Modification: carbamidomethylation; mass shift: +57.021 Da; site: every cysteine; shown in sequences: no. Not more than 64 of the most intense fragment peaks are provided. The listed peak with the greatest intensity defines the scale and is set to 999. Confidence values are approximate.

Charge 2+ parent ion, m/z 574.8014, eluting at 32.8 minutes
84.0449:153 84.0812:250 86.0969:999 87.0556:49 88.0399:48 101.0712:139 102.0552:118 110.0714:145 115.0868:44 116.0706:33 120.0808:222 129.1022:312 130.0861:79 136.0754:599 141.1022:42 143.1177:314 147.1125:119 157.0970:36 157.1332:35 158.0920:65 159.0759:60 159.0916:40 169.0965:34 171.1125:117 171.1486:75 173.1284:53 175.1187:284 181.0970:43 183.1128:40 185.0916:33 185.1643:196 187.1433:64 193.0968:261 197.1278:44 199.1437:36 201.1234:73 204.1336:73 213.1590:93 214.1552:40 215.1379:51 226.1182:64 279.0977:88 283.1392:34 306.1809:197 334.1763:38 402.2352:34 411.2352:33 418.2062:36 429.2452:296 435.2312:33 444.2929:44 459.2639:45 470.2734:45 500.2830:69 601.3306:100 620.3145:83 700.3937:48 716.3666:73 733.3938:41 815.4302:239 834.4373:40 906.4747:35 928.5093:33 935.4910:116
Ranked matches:
  GLYDVTAPQGK: almost certain
Modifications: none
Chemical formula: C51H81N13O17
Calculated mass: 1147.5873 Da
Intensity explained: 63%
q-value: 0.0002
Protein match: L domain-like protein (PHATRDRAFT_49670, B7GBE3)
Protein positions: 96-106
Species: Phaeodactylum tricornutum
Order taken from the database: G1-L2, P8-Q9
Fragment annotation: 84.0449 -> imm(Q-NH3), 84.0812 -> imm(K-NH3), 86.0969 -> imm(L/I), 88.0399 -> imm(D), 101.0712 -> imm(Q), 129.1022 -> y(1)-H2O, 130.0861 -> y(1)-NH3, 136.0754 -> imm(Y), 141.1022 -> internal AP-CO, 143.1177 -> a(2), 147.1125 -> y(1), 169.0965 -> internal AP, 171.1125 -> b(2), 173.1284 -> internal VT-CO, 183.1128 -> internal VT-H2O, 201.1234 -> internal VT, 204.1336 -> y(2), 226.1182 -> internal PQ, 279.0977 -> internal YD, 283.1392 -> internal PQG, 306.1809 -> a(3), 334.1763 -> b(3), 411.2352 -> y(4)-H2O, 429.2452 -> y(4), 500.2830 -> y(5), 601.3306 -> y(6), 700.3937 -> y(7), 815.4302 -> y(8)

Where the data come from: This one is from Phaeodactylum tricornutum. Conditions of this sample: material: cells. The digesting enzyme was trypsin. Instrument: Q Exactive Plus.